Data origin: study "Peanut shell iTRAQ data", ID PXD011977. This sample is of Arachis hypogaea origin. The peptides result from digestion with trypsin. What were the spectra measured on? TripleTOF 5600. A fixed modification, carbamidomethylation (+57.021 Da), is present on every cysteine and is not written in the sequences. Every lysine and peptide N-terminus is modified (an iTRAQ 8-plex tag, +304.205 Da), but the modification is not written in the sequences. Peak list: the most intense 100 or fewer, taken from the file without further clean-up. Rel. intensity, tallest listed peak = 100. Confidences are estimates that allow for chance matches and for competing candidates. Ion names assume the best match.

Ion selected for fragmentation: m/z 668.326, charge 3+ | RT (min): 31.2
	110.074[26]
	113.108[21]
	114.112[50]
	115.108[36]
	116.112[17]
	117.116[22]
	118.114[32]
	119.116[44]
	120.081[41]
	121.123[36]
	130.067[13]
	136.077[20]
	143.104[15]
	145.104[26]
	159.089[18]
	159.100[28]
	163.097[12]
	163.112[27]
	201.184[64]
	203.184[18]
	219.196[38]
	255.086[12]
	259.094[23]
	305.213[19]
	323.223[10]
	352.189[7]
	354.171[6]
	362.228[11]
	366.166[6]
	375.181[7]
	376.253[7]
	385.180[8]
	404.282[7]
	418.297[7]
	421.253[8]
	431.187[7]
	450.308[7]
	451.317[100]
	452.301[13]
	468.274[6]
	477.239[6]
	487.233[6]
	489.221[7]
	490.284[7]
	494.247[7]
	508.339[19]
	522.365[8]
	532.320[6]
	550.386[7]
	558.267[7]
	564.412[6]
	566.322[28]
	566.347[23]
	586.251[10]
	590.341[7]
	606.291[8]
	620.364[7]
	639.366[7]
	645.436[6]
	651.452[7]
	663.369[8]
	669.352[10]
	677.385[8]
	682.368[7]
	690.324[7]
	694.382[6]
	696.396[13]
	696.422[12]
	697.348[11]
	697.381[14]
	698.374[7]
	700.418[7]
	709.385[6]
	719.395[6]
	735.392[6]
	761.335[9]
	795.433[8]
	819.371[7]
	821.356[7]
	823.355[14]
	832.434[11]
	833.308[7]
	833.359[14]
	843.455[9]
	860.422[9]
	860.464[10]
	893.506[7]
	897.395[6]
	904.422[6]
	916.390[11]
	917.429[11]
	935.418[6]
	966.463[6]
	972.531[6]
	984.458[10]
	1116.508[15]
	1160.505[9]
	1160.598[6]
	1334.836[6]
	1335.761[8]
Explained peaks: [(451.317, "y1"), (508.339, "y2"), (639.366, "y3"), (696.396, "y4"), (843.455, "y5"), (566.322, "b2"), (697.348, "b3"), (860.422, "b4"), (917.429, "b5"), (832.434, "a4"), (136.077, "imm. Y"), (305.213, "cleaved tag"), (113.108, "tag reporter"), (114.112, "tag reporter"), (115.108, "tag reporter"), (116.112, "tag reporter"), (117.116, "tag reporter"), (118.114, "tag reporter"), (119.116, "tag reporter")]
Sequences that fit:
- FNMYGNEFGMGK: 99%
Mods: only the fixed ones
Chemical formula: C76[13C]14H135N21[15N]2O24S2
Calculated monoisotopic mass: 2001.9902 Da
Matched intensity: 34%
Bonds covered: 9 of 11
Observed mass: 2001.956 Da
Order not fixed by the main ion series: F1-N2, N6-E7